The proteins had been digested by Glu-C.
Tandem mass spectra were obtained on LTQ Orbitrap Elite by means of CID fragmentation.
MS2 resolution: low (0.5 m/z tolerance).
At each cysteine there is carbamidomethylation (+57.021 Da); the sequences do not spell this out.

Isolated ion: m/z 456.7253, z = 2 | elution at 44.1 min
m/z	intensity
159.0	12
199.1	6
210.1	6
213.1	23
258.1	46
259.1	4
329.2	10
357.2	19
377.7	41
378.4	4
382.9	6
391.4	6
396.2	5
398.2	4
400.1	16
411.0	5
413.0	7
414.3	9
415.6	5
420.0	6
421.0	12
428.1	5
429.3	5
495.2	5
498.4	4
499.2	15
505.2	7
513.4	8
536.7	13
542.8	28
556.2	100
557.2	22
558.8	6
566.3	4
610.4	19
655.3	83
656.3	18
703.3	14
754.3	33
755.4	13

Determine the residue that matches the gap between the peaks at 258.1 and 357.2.
A gap of 99.1 fits valine (V), residue mass 99.1.

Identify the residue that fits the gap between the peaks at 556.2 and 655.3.
The gap amounts to 99.1; the matching residue is valine (V) at residue mass 99.1.

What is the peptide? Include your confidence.
SAVVGVHDE (near certain)

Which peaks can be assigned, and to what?
159.0 = b2+; 258.1 = b3+; 329.2 = a4+; 357.2 = b4+; 377.7 = y7++; 396.2 = b5-H2O+; 400.1 = y3+; 414.3 = b5+; 495.2 = b6-H2O+; 499.2 = y4+; 513.4 = b6+; 556.2 = y5+; 557.2 = y5+ isotope; 655.3 = y6+; 656.3 = y6+ isotope; 754.3 = y7+; 755.4 = y7+ isotope

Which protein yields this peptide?
Probable acetyl-coenzyme A synthetase (SPCC191.02c, P78773), residues 555 to 563.

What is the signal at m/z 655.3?
At m/z 655.3: y6+, corresponding to the last 6 residues (VGVHDE), charge 1+.

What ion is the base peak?
m/z 556.2: y5+, the last 5 residues (GVHDE), charge 1+.